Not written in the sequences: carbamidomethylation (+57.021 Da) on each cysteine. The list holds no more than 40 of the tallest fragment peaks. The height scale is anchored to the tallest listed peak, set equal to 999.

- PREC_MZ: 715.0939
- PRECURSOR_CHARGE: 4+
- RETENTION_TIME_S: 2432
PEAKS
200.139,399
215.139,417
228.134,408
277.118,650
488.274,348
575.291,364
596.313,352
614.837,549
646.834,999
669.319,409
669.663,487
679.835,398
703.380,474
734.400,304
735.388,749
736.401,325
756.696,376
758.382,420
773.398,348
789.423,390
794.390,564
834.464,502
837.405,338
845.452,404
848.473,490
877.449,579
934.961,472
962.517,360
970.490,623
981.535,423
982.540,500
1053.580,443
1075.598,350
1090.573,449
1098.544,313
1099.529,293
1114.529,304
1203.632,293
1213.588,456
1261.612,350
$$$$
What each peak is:
mz,ion
488.274,y8^2+
1090.573,y9 +D
596.313,y10^2+ +T
646.834,y11^2+ +T
703.380,y12^2+ +I
877.449,y16^2+
934.961,y17^2+ +D
756.696,y20^3+ +FDH
794.390,y21^3+ +L
837.405,y22^3+ +E
614.837,y11-CH4SO^2+
845.452,y16-CH4SO^2+
Peptide: EAFELFDHDGSGFITTDEIGVVM[Oxidation]RR (90%)
Formula: C125H189N33O42S; Calculated mass: 2856.3389 Da; Error: +2.7 ppm; Intensity explained: 33%; Residues the ladder does not order: E1-F3, F6-H8, G10-F13, E18-R25

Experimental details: Sample organism: Pocillopora acuta. Experimental condition: material: whole larvae (pool of 10); time: stage 4 settler. Proteins were cut into peptides with trypsin. Acquisition details: instrument Q Exactive HF, fragmentation HCD.